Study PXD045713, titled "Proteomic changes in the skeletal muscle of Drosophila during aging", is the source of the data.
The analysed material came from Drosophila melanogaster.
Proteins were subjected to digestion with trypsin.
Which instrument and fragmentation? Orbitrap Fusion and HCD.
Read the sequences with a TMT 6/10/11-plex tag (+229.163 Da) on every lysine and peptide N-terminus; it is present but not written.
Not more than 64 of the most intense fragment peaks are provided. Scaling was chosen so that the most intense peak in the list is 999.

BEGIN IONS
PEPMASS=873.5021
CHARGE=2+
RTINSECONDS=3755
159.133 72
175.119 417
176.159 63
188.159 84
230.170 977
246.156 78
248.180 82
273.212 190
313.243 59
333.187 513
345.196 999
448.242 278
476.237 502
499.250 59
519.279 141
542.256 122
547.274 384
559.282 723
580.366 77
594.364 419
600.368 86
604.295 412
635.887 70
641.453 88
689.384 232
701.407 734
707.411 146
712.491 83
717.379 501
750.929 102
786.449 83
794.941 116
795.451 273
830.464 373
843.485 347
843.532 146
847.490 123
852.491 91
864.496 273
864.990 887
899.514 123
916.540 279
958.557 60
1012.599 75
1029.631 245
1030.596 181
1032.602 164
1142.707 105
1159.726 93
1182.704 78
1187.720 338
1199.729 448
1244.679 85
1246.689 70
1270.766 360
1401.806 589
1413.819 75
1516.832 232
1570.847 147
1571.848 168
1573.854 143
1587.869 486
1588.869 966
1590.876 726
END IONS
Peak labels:
- y1, 175.119
- y2, 246.156
- y3, 333.187
- y5, 559.282
- y6, 916.540
- y7, 1029.631
- y8, 1142.707
- y9, 1199.729
- y9(2+), 600.368
- y10, 1270.766
- y10(2+), 635.887
- y11, 1401.806
- y11(2+), 701.407
- b1, 345.196
- b2, 476.237
- b3, 547.274
- b4, 604.295
- b5, 717.379
- b6, 830.464
- b7, 1187.720
- b7(2+), 594.364
- b9, 1413.819
- b9(2+), 707.411
- b10(2+), 750.929
- b11(2+), 786.449
- y5-NH3, 542.256
- y6-NH3, 899.514
- y7-NH3, 1012.599
- y9-NH3, 1182.704
- a2, 448.242
- a3, 519.279
- a5, 689.384
- a7, 1159.726
- precursor-H2O(2+), 864.496
- precursor-NH3(2+), 864.990
- internal GLLK, 641.453
- cleaved tag, 230.170
Likeliest peptide: DMAGLLKPESAR
How sure: 99%
Alternative assignments: none close
Modifications: only the fixed ones; Formula: C70[13C]8H134N18[15N]2O22S; Calculated monoisotopic mass: 1744.9911 Da; Explained intensity: 70%; Neutral mass: 1744.990 Da; Residues the ladder does not order: P8-E9